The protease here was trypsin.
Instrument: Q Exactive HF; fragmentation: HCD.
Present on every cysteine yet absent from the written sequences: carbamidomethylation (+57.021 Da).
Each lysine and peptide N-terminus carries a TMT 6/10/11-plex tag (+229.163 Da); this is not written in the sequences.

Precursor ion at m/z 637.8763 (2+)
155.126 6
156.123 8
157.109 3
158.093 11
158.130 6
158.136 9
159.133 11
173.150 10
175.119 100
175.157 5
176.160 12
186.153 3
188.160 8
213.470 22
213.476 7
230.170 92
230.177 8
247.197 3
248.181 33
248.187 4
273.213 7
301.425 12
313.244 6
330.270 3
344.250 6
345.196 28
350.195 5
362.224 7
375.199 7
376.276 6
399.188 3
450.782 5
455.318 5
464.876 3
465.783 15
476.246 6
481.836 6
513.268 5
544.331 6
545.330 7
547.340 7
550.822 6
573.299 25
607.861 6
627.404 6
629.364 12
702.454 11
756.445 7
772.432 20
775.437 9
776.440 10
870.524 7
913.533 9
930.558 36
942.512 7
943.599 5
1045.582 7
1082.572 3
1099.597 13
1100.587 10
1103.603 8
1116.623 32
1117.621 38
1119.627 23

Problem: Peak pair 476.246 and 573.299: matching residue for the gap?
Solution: For a gap of 97.053, the match is proline (P), with residue mass 97.053.

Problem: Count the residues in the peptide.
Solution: 7 amino acid residues.

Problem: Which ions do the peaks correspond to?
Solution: {"175.119": "y1", "230.170": "tag ion", "930.558": "y6", "345.196": "b1", "573.299": "y5", "465.783": "y6++", "629.364": "prec-NH3++", "158.093": "y1-NH3", "702.454": "b2", "913.533": "y6-NH3", "375.199": "y3", "627.404": "int KPTA", "550.822": "b6++", "476.246": "y4", "450.782": "b4++", "157.109": "y1-H2O", "399.188": "int PTAE"}

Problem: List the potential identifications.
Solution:
* DKPTAER 0.99

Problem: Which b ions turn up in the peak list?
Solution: b1, b2, b4 and b6.